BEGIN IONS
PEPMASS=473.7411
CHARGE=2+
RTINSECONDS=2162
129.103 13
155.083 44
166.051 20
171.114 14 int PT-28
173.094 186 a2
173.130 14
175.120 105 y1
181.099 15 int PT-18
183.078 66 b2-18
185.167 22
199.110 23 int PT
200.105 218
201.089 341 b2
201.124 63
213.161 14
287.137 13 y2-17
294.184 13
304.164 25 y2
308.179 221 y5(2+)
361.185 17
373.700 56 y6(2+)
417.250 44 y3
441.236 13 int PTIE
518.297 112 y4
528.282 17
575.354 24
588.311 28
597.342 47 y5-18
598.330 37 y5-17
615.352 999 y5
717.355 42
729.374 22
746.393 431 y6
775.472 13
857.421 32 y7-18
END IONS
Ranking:
1. AQ(deam)MPTIER [confident, 98%]
PTMs: deamidation on Q2
Formula: C39H67N11O14S
Monoisotopic mass: 945.4590 Da
Precursor error: +9.2 ppm
Intensity explained: 83%
Precursor neutral mass: 945.468 Da

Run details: The biological material was derived from Homo sapiens. The digest was prepared with trypsin. Ions fragmented via HCD.